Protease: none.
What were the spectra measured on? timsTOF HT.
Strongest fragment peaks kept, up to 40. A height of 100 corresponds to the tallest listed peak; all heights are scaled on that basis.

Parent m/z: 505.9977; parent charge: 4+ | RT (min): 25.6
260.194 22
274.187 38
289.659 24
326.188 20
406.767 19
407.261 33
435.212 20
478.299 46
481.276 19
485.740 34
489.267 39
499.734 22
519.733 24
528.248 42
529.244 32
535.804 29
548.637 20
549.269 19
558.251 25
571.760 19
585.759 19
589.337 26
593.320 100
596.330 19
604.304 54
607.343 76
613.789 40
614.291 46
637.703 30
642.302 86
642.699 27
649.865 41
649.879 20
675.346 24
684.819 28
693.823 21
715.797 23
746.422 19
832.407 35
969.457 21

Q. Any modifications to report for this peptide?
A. Modifications to report: none.

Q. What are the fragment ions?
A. {"y_2 +LK": 260.19, "y_3 +F": 407.26, "y_4 +A": 478.30, "y_5 +E": 607.34, "b_6": 832.41, "b_7 +H": 969.46, "b_8²⁺ +Q": 549.27, "b_9²⁺ +E": 613.79, "b_10²⁺ +G": 642.30, "y_5-H2O": 589.34, "b_9²⁺ 13C": 614.29}

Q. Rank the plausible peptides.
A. LDFRYHHQEGMEAFLK (0.99)

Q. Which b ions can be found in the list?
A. b6, b7, b8, b9 and b10.

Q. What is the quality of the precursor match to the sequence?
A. Theoretical m/z 505.9979; mass error -0.4 ppm.

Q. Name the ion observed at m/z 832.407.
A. That peak, m/z 832.407, is b_6: the first 6 residues (LDFRYH), charge 1+.

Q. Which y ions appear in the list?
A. y2, y3, y4 and y5.